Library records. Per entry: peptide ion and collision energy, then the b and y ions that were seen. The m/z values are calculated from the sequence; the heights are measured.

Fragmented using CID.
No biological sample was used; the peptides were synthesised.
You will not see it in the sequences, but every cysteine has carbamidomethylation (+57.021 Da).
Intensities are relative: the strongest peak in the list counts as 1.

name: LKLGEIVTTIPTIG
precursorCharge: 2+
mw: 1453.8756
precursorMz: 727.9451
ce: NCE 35
mz: [242.186, 290.171, 355.270, 387.224, 412.292, 478.295, 500.308, 541.334, 583.363, 601.356, 633.887, 654.419, 690.429, 702.403, 753.487, 801.472, 854.535, 914.556, 955.582, 1043.598, 1068.666, 1100.620, 1165.719, 1213.704, 1266.767]
ab: [0.01, 0.01, 0.01, 0.50, 0.01, 0.01, 0.05, 0.04, 0.02, 0.02, 0.09, 0.08, 0.16, 0.10, 0.18, 0.04, 0.06, 0.01, 0.08, 0.01, 1.00, 0.01, 0.01, 0.03, 0.06]
assignment: ["b2", "y3", "b3", "y4", "b4", "b9 2+", "y5", "b5", "b11 2+", "y6", "b12 2+", "b6", "b13 2+", "y7", "b7", "y8", "b8", "y9", "b9", "y10", "b10", "y11", "b11", "y12", "b12"]

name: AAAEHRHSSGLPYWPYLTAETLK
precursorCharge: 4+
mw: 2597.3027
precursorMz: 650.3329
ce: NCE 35
mz: [212.779, 214.119, 258.465, 260.197, 316.486, 331.690, 343.161, 361.245, 373.188, 388.232, 405.539, 430.710, 459.893, 469.763, 474.226, 490.287, 502.736, 518.290, 521.920, 554.271, 559.279, 561.324, 607.805, 608.625, 611.329, 636.321, 646.320, 662.372, 680.003, 689.337, 703.682, 741.387, 746.696, 752.724, 773.380, 775.456, 780.378, 782.376, 797.929, 818.073, 819.417, 826.440, 830.903, 860.412, 869.956, 912.434, 913.472, 938.519, 968.976, 1019.500, 1035.572, 1117.550, 1226.606, 1384.715]
ab: [0.01, 0.01, 0.01, 0.01, 0.01, 0.01, 0.01, 0.01, 0.01, 0.01, 0.01, 0.01, 0.01, 0.01, 0.01, 0.02, 0.01, 0.47, 0.28, 0.17, 0.04, 0.04, 0.01, 0.12, 0.06, 0.02, 0.01, 0.12, 0.08, 0.32, 0.02, 0.01, 0.02, 0.01, 0.01, 0.12, 0.02, 1.00, 0.01, 0.02, 0.01, 0.01, 0.01, 0.01, 0.01, 0.12, 0.04, 0.06, 0.02, 0.01, 0.17, 0.01, 0.01, 0.01]
assignment: ["b6 3+", "b3", "b7 3+", "y2", "b9 3+", "y6 2+", "b4", "y3", "b11 3+", "y7 2+", "b12 3+", "b8 2+", "b13 3+", "y8 2+", "b9 2+", "y4", "b10 2+", "y9 2+", "b14 3+", "b15 3+", "b11 2+", "y5", "b12 2+", "b16 3+", "y10 2+", "b6", "b17 3+", "y6", "b18 3+", "b13 2+", "b19 3+", "y12 2+", "b20 3+", "y19 3+", "b7", "y7", "b21 3+", "b14 2+", "y13 2+", "b22 3+", "y21 3+", "y14 2+", "b15 2+", "b8", "y15 2+", "b16 2+", "y16 2+", "y8", "b17 2+", "b18 2+", "y9", "b11", "b22 2+", "y11"]

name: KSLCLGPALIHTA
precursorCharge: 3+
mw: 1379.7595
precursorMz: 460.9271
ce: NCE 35
mz: [164.584, 165.113, 191.103, 216.134, 221.126, 245.128, 301.670, 313.187, 328.162, 329.218, 361.713, 390.224, 441.246, 446.766, 470.768, 489.249, 526.781, 554.330, 583.324, 595.839, 602.333, 625.367, 646.363, 659.354, 722.420, 756.407, 779.441, 827.444, 892.525, 940.528, 1052.556, 1053.613]
ab: [0.01, 0.01, 0.02, 0.01, 0.01, 0.01, 0.01, 0.01, 0.06, 0.04, 1.00, 0.22, 0.42, 0.04, 0.21, 0.15, 0.03, 0.32, 0.02, 0.08, 0.13, 0.13, 0.04, 0.48, 0.28, 0.01, 0.05, 0.10, 0.01, 0.01, 0.01, 0.01]
assignment: ["y3 2+", "b3 2+", "y2", "b2", "y4 2+", "b4 2+", "b5 2+", "y6 2+", "y3", "b3", "y7 2+", "y8 2+", "y4", "y9 2+", "b9 2+", "b4", "y10 2+", "y5", "y11 2+", "b11 2+", "b5", "y6", "b12 2+", "b6", "y7", "b7", "y8", "b8", "y9", "b9", "y10", "b10"]

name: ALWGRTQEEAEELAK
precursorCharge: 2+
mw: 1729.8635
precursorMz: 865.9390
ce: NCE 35
mz: [331.234, 371.208, 395.203, 407.222, 428.229, 460.277, 471.743, 536.265, 571.783, 574.278, 584.330, 589.319, 636.304, 652.328, 660.356, 680.839, 685.378, 700.826, 757.368, 773.878, 789.399, 792.886, 813.437, 830.420, 918.441, 942.479, 1046.500, 1071.522, 1142.559, 1147.548, 1271.601, 1303.649, 1360.670, 1400.644, 1513.728, 1546.750, 1584.765]
ab: [0.23, 0.04, 0.01, 0.02, 0.03, 0.29, 0.05, 0.13, 0.22, 0.02, 0.15, 0.16, 0.54, 0.04, 0.35, 0.12, 0.16, 0.95, 0.23, 0.49, 0.24, 0.08, 0.27, 0.07, 0.09, 0.55, 0.05, 0.79, 0.51, 0.19, 0.77, 0.01, 0.06, 1.00, 0.67, 0.02, 0.67]
assignment: ["y3", "b3", "y7 2+", "b7 2+", "b4", "y4", "b8 2+", "b9 2+", "b10 2+", "y10 2+", "b5", "y5", "b11 2+", "y11 2+", "y6", "y12 2+", "b6", "b12 2+", "b13 2+", "y13 2+", "y7", "b14 2+", "b7", "y14 2+", "y8", "b8", "y9", "b9", "b10", "y10", "b11", "y11", "y12", "b12", "b13", "y13", "b14"]

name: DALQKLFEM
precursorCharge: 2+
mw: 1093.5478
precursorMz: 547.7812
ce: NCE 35
mz: [187.071, 279.101, 300.155, 334.178, 335.200, 398.207, 408.734, 426.169, 428.214, 454.749, 473.256, 490.268, 539.253, 556.309, 667.348, 669.393, 795.407, 816.461, 908.491, 945.504, 979.528]
ab: [0.14, 0.24, 0.36, 0.01, 0.01, 0.05, 0.04, 0.26, 0.20, 0.76, 0.30, 0.06, 0.26, 0.07, 0.65, 0.38, 0.81, 1.00, 0.17, 0.93, 0.01]
assignment: ["b2", "y2", "b3", "y5 2+", "b6 2+", "y6 2+", "b7 2+", "y3", "b4", "y7 2+", "b8 2+", "y8 2+", "y4", "b5", "y5", "b6", "y6", "b7", "y7", "b8", "y8"]

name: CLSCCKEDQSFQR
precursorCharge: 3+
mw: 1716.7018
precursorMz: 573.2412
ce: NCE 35
mz: [175.119, 269.143, 274.122, 303.178, 333.172, 361.154, 390.685, 405.159, 450.246, 455.207, 469.680, 519.254, 521.185, 527.194, 537.278, 591.223, 599.269, 634.739, 665.337, 679.285, 681.215, 708.273, 722.801, 772.302, 779.343, 780.363, 809.310, 909.406, 938.353, 1037.501, 1053.380, 1181.438, 1197.532]
ab: [0.01, 0.01, 0.07, 0.01, 0.01, 0.03, 0.01, 0.01, 0.04, 0.01, 0.02, 0.03, 0.01, 0.07, 0.09, 0.02, 0.05, 0.01, 0.06, 0.10, 0.01, 0.01, 1.00, 0.01, 0.03, 0.04, 0.01, 0.02, 0.01, 0.01, 0.01, 0.01, 0.01]
assignment: ["y1", "y4 2+", "b2", "y2", "y5 2+", "b3", "y6 2+", "b6 2+", "y3", "y7 2+", "b7 2+", "y8 2+", "b4", "b8 2+", "y4", "b9 2+", "y9 2+", "b10 2+", "y5", "y10 2+", "b5", "b11 2+", "y11 2+", "b12 2+", "y12 2+", "y6", "b6", "y7", "b7", "y8", "b8", "b9", "y9"]

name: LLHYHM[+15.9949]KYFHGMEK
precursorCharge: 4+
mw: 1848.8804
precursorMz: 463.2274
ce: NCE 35
mz: [147.113, 201.097, 204.102, 222.124, 227.175, 250.120, 264.152, 271.135, 276.155, 301.142, 304.474, 332.682, 347.173, 364.234, 368.188, 374.676, 396.184, 406.200, 407.196, 417.211, 462.897, 481.905, 496.225, 520.255, 527.298, 541.911, 551.779, 568.599, 579.606, 593.773, 601.276, 625.313, 662.302, 664.357, 722.353, 743.834, 748.345, 787.873, 811.392, 812.363, 852.395, 911.408, 1186.538]
ab: [0.01, 0.01, 0.01, 0.01, 0.04, 0.01, 0.01, 0.01, 0.01, 0.02, 0.01, 0.01, 0.01, 0.03, 0.01, 0.01, 0.04, 0.01, 0.23, 0.01, 0.01, 0.01, 0.10, 0.01, 0.01, 1.00, 0.01, 0.06, 0.23, 0.03, 0.01, 0.01, 0.03, 0.01, 0.01, 0.04, 0.01, 0.01, 0.01, 0.01, 0.01, 0.01, 0.01]
assignment: ["y1", "y5 3+", "y3 2+", "b5 3+", "b2", "y6 3+", "b4 2+", "b6 3+", "y2", "y5 2+", "y7 3+", "b5 2+", "y8 3+", "b3", "b8 3+", "y6 2+", "y9 3+", "b6 2+", "y3", "b9 3+", "b10 3+", "b11 3+", "y11 3+", "y8 2+", "b4", "y12 3+", "b8 2+", "b13 3+", "y13 3+", "y9 2+", "y5", "b9 2+", "y10 2+", "b5", "b11 2+", "y11 2+", "y6", "b12 2+", "b6", "y12 2+", "b13 2+", "y7", "y9"]

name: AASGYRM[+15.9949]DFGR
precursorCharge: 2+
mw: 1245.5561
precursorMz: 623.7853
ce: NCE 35
mz: [175.119, 230.114, 232.140, 287.135, 303.653, 377.171, 379.209, 434.685, 450.198, 494.236, 508.219, 509.232, 536.729, 588.267, 606.299, 641.271, 753.335, 797.372, 868.362, 960.436, 1015.430, 1017.457, 1072.452, 1104.489]
ab: [0.01, 0.01, 0.01, 0.01, 0.01, 0.01, 1.00, 0.01, 0.01, 0.03, 0.01, 0.02, 0.01, 0.02, 0.09, 0.02, 0.01, 0.01, 0.78, 0.01, 0.02, 0.01, 0.03, 0.01]
assignment: ["y1", "b3", "y2", "b4", "b6 2+", "b7 2+", "y3", "b8 2+", "b5", "y4", "b9 2+", "y8 2+", "b10 2+", "y10 2+", "b6", "y5", "b7", "y6", "b8", "y7", "b9", "y8", "b10", "y9"]

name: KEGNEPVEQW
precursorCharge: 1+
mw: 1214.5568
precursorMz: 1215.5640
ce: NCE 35
mz: [429.209, 462.198, 558.252, 561.267, 655.305, 658.320, 754.373, 787.362, 883.416, 901.405, 958.427, 1011.474, 1087.469]
ab: [0.02, 0.04, 0.23, 0.01, 0.02, 0.74, 0.46, 0.06, 0.75, 0.03, 0.13, 1.00, 0.14]
assignment: ["b4", "y3", "b5", "y4", "b6", "y5", "b7", "y6", "b8", "y7", "y8", "b9", "y9"]

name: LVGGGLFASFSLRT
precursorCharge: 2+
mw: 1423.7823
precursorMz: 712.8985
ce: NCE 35
mz: [213.160, 270.181, 276.167, 327.203, 384.224, 389.251, 391.214, 464.748, 476.283, 497.308, 521.290, 549.801, 578.311, 606.822, 623.351, 644.377, 653.369, 656.356, 715.414, 781.420, 802.446, 928.489, 949.514, 1036.546, 1041.573, 1098.594, 1149.630, 1155.616, 1212.637, 1305.731, 1311.706]
ab: [0.03, 0.02, 0.08, 0.01, 0.05, 0.09, 0.01, 0.01, 0.29, 0.21, 0.01, 0.01, 0.01, 0.20, 0.24, 0.33, 1.00, 0.11, 0.01, 0.67, 0.06, 0.94, 0.09, 0.05, 0.10, 0.09, 0.05, 0.07, 0.57, 0.01, 0.01]
assignment: ["b2", "b3", "y2", "b4", "b5", "y3", "y7 2+", "y8 2+", "y4", "b6", "y9 2+", "y10 2+", "y11 2+", "y12 2+", "y5", "b7", "b13 2+", "y13 2+", "b8", "y7", "b9", "y8", "b10", "b11", "y9", "y10", "b12", "y11", "y12", "b13", "y13"]

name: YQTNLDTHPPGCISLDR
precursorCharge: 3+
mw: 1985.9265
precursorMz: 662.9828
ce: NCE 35
mz: [202.119, 290.146, 292.129, 302.177, 382.192, 393.177, 403.230, 459.229, 487.222, 490.262, 507.755, 576.285, 584.275, 603.346, 612.786, 620.304, 626.809, 684.322, 692.801, 735.331, 740.864, 749.343, 763.377, 797.886, 820.398, 848.410, 849.401, 906.915, 912.439, 917.451, 973.437, 1014.504, 1070.490, 1151.563, 1252.610, 1367.637]
ab: [0.01, 0.01, 0.09, 0.01, 0.01, 0.02, 0.01, 0.01, 0.01, 0.02, 0.13, 0.04, 0.01, 0.03, 0.01, 0.04, 0.18, 0.13, 0.02, 0.05, 0.05, 0.01, 0.01, 0.20, 0.01, 1.00, 0.12, 0.03, 0.02, 0.02, 0.02, 0.06, 0.01, 0.01, 0.01, 0.01]
assignment: ["y3 2+", "y2", "b2", "y5 2+", "y6 2+", "b3", "y3", "y8 2+", "b8 2+", "y4", "y9 2+", "y10 2+", "b10 2+", "y5", "b11 2+", "b5", "y11 2+", "y12 2+", "b12 2+", "b6", "y13 2+", "b13 2+", "y6", "y14 2+", "y7", "y15 2+", "b15 2+", "b16 2+", "y16 2+", "y8", "b8", "y9", "b9", "y10", "y11", "y12"]